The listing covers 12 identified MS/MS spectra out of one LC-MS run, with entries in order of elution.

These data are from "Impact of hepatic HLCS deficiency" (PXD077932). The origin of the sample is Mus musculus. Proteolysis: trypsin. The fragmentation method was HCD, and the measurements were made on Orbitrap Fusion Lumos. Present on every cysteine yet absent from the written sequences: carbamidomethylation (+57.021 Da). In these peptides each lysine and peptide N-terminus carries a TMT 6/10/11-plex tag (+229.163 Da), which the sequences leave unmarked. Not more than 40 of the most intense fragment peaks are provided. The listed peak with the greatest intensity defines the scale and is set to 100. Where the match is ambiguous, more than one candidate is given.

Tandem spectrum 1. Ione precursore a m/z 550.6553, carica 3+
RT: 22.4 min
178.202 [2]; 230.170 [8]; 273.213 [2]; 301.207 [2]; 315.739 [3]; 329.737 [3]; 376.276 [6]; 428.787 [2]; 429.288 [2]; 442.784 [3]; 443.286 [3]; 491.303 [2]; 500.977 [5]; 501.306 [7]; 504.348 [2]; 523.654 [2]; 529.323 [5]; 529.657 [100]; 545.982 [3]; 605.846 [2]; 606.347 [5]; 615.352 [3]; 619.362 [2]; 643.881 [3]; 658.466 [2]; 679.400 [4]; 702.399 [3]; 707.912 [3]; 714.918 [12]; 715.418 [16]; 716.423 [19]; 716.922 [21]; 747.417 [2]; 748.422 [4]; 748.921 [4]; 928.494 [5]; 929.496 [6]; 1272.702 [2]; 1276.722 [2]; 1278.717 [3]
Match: AKPEM(ox)QDK [good, 90%]
Share of listed intensity explained: 15%
From protein: Intersectin-1 (Itsn1, Q9Z0R4)
Protein's organism: Mus musculus
Assigned peaks: 230.17 [intact tag] | 273.21 [a1] | 301.21 [b1] | 329.74 [b2++] | 376.28 [y1] | 442.78 [b4++] | 491.30 [y2] | 529.32 [precursor-CH4SO+++] | 619.36 [y3] | 658.47 [b2] | 702.40 [y4-CH4SO] | 928.49 [y6-CH4SO]

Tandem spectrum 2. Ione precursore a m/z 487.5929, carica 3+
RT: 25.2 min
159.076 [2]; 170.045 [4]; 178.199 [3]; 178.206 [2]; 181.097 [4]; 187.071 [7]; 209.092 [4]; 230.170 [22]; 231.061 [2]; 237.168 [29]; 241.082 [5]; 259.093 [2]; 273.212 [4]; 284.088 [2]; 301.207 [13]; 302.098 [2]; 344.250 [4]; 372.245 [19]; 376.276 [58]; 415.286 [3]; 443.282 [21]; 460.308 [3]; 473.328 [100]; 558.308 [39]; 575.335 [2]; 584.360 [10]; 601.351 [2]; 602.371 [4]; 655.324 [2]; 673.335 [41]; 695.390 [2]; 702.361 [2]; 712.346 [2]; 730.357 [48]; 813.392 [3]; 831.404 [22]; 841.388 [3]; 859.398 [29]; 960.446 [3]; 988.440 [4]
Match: AAADDGEEPK [firm, 99%]
Share of listed intensity explained: 94%
From protein: DNA repair nuclease/redox regulator APEX1 (Apex1, P28352)
Protein's organism: Mus musculus
Assigned peaks: 159.08 [internal AD-CO] | 187.07 [internal AD] | 230.17 [intact tag] | 231.06 [internal DD] | 237.17 [y2++] | 241.08 [internal EE-H2O] | 259.09 [internal EE] | 273.21 [a1] | 301.21 [b1] | 302.10 [internal ADD] | 344.25 [a2] | 372.25 [b2] | 376.28 [y1] | 415.29 [a3] | 443.28 [b3] | 473.33 [y2] | 558.31 [b4] | 584.36 [y3-H2O] | 602.37 [y3] | 655.32 [b5-H2O] | 673.34 [b5] | 702.36 [a6] | 712.35 [b6-H2O] | 730.36 [b6] | 831.40 [a7] | 841.39 [b7-H2O] | 859.40 [b7] | 960.45 [a8] | 988.44 [b8]

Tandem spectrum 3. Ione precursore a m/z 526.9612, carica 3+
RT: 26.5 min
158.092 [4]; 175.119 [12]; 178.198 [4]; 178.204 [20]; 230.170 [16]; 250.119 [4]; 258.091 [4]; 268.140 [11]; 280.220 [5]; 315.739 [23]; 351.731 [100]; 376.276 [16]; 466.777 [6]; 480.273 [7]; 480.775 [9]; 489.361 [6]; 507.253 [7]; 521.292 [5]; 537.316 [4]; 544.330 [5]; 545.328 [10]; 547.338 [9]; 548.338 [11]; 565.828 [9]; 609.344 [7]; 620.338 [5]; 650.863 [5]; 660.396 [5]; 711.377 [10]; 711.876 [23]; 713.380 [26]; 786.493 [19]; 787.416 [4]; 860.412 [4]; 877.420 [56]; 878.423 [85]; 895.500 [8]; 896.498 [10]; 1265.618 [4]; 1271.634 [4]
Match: KDPCLGSTSR [good, 90%]
Share of listed intensity explained: 36%
From protein: Stabilin-2 (Stab2, Q8R4U0)
Protein's organism: Mus musculus
Assigned peaks: 158.09 [y1-NH3] | 175.12 [y1] | 230.17 [intact tag] | 351.73 [b2++] | 480.27 [b4++] | 507.25 [y5] | 620.34 [y6] | 877.42 [y8]

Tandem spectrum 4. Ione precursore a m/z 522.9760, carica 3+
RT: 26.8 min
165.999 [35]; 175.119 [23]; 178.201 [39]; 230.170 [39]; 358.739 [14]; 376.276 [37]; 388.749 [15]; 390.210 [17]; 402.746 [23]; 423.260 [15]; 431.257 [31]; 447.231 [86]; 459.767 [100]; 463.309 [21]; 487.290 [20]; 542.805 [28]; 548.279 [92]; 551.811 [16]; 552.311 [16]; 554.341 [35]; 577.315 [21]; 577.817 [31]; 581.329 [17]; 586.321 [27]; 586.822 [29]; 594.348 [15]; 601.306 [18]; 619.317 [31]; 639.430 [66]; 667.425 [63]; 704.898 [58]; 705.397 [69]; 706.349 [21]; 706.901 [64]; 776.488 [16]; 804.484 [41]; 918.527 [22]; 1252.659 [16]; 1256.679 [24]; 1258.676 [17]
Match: KEEQMSK [good, 90%]
Share of listed intensity explained: 12%
Assigned peaks: 230.17 [intact tag] | 358.74 [b2++] | 376.28 [y1] | 423.26 [b3++] | 463.31 [y2] | 487.29 [b4++] | 594.35 [y3]

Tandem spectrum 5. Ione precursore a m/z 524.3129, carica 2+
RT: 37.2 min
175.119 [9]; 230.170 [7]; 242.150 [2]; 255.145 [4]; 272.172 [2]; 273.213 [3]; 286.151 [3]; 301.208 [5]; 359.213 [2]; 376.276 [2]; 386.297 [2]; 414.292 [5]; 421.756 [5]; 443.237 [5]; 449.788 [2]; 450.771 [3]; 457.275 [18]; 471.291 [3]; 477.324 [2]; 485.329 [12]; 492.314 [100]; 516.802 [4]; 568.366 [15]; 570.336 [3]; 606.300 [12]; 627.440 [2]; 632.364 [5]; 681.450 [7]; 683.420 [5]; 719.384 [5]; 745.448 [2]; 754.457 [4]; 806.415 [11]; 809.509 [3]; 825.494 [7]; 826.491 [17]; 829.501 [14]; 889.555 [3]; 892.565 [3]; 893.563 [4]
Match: ALAM(ox)LQR [good, 85%]; or anything else [speculative, 15%]
Share of listed intensity explained: 58%
Assigned peaks: 175.12 [y1] | 230.17 [intact tag] | 273.21 [a1] | 286.15 [y2-NH3] | 301.21 [b1] | 386.30 [a2] | 414.29 [b2] | 485.33 [b3] | 492.31 [precursor-CH4SO++] | 568.37 [b4-CH4SO] | 570.34 [y5-CH4SO] | 632.36 [b4] | 681.45 [b5-CH4SO] | 683.42 [y6-CH4SO] | 745.45 [b5] | 809.51 [b6-CH4SO]

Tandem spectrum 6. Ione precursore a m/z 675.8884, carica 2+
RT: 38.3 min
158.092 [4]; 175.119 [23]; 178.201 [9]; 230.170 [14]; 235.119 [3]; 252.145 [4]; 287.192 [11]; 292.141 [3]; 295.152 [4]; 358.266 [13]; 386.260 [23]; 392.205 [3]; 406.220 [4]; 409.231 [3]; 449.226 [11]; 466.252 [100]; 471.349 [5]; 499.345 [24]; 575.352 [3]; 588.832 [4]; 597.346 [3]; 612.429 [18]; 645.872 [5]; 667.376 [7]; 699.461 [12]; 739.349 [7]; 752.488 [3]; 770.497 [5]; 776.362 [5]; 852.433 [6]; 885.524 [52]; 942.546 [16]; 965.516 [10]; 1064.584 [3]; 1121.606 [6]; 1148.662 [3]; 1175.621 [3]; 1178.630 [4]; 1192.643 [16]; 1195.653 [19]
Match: GVLLSADGPHR [firm, 99%]
Share of listed intensity explained: 82%
From protein: Ethanolamine-phosphate phospho-lyase (Etnppl, Q8BWU8)
Protein's organism: Mus musculus
Assigned peaks: 158.09 [y1-NH3] | 175.12 [y1] | 230.17 [intact tag] | 235.12 [internal PH] | 287.19 [b1] | 292.14 [internal GPH] | 295.15 [y2-NH3] | 358.27 [a2] | 386.26 [b2] | 392.21 [y3-NH3] | 409.23 [y3] | 449.23 [y4-NH3] | 466.25 [y4] | 471.35 [a3] | 499.35 [b3] | 588.83 [b10++] | 612.43 [b4] | 667.38 [precursor-NH3++] | 699.46 [b5] | 739.35 [y7] | 752.49 [b6-H2O] | 770.50 [b6] | 852.43 [y8] | 885.52 [b7] | 942.55 [b8] | 965.52 [y9] | 1064.58 [y10]

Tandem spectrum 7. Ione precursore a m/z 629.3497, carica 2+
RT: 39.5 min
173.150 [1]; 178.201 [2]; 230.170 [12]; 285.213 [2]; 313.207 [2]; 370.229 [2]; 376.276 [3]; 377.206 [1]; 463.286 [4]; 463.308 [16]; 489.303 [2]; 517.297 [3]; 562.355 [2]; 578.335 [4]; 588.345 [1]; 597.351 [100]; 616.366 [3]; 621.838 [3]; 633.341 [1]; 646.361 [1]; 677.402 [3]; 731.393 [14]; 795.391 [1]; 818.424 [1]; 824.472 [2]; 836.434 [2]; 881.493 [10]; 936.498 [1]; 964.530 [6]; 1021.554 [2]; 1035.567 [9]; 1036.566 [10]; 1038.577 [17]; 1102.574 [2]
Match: M(ox)GFVDSK [firm, 99%]
Share of listed intensity explained: 72%
From protein: Dipeptidyl peptidase 4 (Dpp4, P28843)
Protein's organism: Mus musculus
Assigned peaks: 230.17 [intact tag] | 370.23 [b2-CH4SO] | 376.28 [y1] | 377.21 [b1] | 463.31 [y2] | 517.30 [b3-CH4SO] | 578.34 [y3] | 597.35 [precursor-CH4SO++] | 616.37 [b4-CH4SO] | 677.40 [y4] | 731.39 [b5-CH4SO] | 795.39 [b5] | 818.42 [b6-CH4SO] | 824.47 [y5] | 881.49 [y6]

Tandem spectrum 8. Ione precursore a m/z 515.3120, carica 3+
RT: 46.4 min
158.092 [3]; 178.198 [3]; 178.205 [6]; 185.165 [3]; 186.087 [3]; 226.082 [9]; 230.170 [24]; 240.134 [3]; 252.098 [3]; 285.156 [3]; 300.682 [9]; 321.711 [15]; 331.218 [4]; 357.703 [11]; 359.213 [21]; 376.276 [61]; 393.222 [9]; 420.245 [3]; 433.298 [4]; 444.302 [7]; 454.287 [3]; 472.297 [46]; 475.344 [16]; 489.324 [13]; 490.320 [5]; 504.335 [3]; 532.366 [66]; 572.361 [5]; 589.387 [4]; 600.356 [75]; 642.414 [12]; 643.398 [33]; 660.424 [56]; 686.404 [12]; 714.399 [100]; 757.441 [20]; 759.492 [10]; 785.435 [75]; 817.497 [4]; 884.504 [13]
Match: EIQNAVQGVK [firm, 99%]
Share of listed intensity explained: 86%
From protein: Clusterin (Clu, Q06890)
Protein's organism: Mus musculus
Assigned peaks: 158.09 [internal NA-CO] | 186.09 [internal NA] | 230.17 [intact tag] | 285.16 [internal NAV] | 331.22 [a1] | 359.21 [b1] | 376.28 [y1] | 444.30 [a2] | 454.29 [b2-H2O] | 472.30 [b2] | 475.34 [y2] | 532.37 [y3] | 572.36 [a3] | 600.36 [b3] | 642.41 [y4-H2O] | 643.40 [y4-NH3] | 660.42 [y4] | 686.40 [a4] | 714.40 [b4] | 757.44 [a5] | 759.49 [y5] | 785.44 [b5] | 884.50 [b6]

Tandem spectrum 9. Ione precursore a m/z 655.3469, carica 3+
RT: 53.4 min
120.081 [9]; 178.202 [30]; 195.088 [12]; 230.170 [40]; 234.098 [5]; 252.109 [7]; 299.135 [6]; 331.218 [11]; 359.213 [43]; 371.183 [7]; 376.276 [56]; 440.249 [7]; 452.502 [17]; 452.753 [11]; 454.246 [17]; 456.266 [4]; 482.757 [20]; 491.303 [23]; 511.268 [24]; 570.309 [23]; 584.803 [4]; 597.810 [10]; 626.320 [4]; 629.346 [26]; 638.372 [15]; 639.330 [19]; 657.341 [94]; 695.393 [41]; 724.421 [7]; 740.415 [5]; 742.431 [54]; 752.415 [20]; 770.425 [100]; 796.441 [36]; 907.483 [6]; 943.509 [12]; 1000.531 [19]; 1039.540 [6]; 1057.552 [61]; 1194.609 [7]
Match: EPNSLHGGFTGFDK [firm, 99%]
Share of listed intensity explained: 90%
From protein: Galactose mutarotase (Galm, Q8K157)
Protein's organism: Mus musculus
Assigned peaks: 120.08 [imm(F)] | 195.09 [internal HG] | 230.17 [intact tag] | 252.11 [internal HGG] | 299.14 [internal PNS] | 331.22 [a1] | 359.21 [b1] | 376.28 [y1] | 454.25 [b6++] | 456.27 [b2] | 482.76 [b7++] | 491.30 [y2] | 511.27 [b8++] | 570.31 [b3] | 584.80 [b9++] | 597.81 [y9++] | 626.32 [b10-H2O++] | 629.35 [a4] | 638.37 [y3] | 639.33 [b4-H2O] | 657.34 [b4] | 695.39 [y4] | 742.43 [a5] | 752.42 [b5-H2O] | 770.43 [b5] | 796.44 [y5] | 907.48 [b6] | 943.51 [y6] | 1000.53 [y7] | 1039.54 [y8-H2O] | 1057.55 [y8] | 1194.61 [y9]

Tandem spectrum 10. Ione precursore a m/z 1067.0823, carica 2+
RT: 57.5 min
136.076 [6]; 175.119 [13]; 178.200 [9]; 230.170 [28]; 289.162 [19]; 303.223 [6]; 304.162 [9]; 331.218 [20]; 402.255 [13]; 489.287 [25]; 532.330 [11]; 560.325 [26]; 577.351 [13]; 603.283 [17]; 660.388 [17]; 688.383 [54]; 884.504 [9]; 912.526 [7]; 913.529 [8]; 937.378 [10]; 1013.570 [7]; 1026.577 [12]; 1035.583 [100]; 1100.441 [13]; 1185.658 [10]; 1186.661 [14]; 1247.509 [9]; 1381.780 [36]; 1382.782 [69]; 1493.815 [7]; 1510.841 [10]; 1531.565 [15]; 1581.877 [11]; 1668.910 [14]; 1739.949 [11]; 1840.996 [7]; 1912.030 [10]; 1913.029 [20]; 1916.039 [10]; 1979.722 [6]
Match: TASAQPVSSVGVLGLGTM(ox)GR [good, 90%]
Share of listed intensity explained: 42%
From protein: Peroxisomal bifunctional enzyme (Ehhadh, Q9DBM2)
Protein's organism: Mus musculus
Assigned peaks: 175.12 [y1] | 230.17 [intact tag] | 303.22 [a1] | 331.22 [b1] | 402.26 [b2] | 489.29 [b3] | 532.33 [a4] | 560.33 [b4] | 660.39 [a5] | 688.38 [b5] | 884.50 [b7] | 912.53 [y10-CH4SO] | 913.53 [y10-CH4SO 13C] | 1185.66 [y13-CH4SO] | 1186.66 [y13-CH4SO 13C] | 1381.78 [y15-CH4SO]

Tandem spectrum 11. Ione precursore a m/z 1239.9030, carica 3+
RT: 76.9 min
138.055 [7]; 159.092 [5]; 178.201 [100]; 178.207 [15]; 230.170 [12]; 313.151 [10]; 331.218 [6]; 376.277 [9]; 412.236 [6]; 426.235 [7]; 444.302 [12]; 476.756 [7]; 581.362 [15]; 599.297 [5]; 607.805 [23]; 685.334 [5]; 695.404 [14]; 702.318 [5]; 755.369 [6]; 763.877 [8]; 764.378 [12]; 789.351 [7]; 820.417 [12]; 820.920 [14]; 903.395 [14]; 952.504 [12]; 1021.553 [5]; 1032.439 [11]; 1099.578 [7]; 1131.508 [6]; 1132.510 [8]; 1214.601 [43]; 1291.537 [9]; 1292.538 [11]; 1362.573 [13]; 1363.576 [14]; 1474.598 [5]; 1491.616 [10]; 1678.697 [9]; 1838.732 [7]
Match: TIHNQEFDPTNLLQCWEACVENSSYYNR [firm, 99%]
Share of listed intensity explained: 69%
From protein: Aldehyde oxidase 3 (Aox3, G3X982)
Protein's organism: Mus musculus
Assigned peaks: 159.09 [imm(W)] | 230.17 [intact tag] | 313.15 [internal PTN] | 331.22 [b1] | 412.24 [b5++] | 426.24 [internal PTNL] | 444.30 [b2] | 476.76 [b6++] | 581.36 [b3] | 599.30 [b8-NH3++] | 607.81 [b8++] | 695.40 [b4] | 702.32 [y5] | 755.37 [b11-NH3++] | 763.88 [b11++] | 764.38 [b11++ 13C] | 789.35 [y6] | 820.42 [b12++] | 820.92 [b12++ 13C] | 903.40 [y7] | 952.50 [b6] | 1032.44 [y8] | 1099.58 [b7] | 1131.51 [y9] | 1132.51 [y9 13C] | 1214.60 [b8] | 1291.54 [y10] | 1292.54 [y10 13C] | 1362.57 [y11] | 1363.58 [y11 13C] | 1474.60 [y12-NH3] | 1491.62 [y12]

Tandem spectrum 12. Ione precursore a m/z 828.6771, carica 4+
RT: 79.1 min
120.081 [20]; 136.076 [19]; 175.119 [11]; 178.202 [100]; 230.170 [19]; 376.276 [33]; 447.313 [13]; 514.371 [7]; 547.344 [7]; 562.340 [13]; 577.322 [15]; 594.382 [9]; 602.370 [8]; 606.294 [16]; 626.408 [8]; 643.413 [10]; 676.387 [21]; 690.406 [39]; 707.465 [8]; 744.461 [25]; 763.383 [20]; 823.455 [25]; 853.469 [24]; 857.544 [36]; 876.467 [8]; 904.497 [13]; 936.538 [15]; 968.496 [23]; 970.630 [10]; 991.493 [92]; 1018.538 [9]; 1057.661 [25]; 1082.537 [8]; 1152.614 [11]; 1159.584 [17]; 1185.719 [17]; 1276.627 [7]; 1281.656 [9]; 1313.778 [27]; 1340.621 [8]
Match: M(ox)VTLYDNEEVGSESAQGAQSLLTELILR [firm, 99%]
Share of listed intensity explained: 45%
Assigned peaks: 136.08 [imm(Y)] | 175.12 [y1] | 230.17 [intact tag] | 514.37 [y4] | 577.32 [b3] | 626.41 [b4-CH4SO] | 643.41 [y5] | 690.41 [b4] | 744.46 [y6] | 853.47 [b5] | 857.54 [y7] | 904.50 [b6-CH4SO] | 968.50 [b6] | 970.63 [y8] | 1018.54 [b7-CH4SO] | 1057.66 [y9] | 1082.54 [b7] | 1185.72 [y10] | 1276.63 [b9-CH4SO] | 1313.78 [y12] | 1340.62 [b9]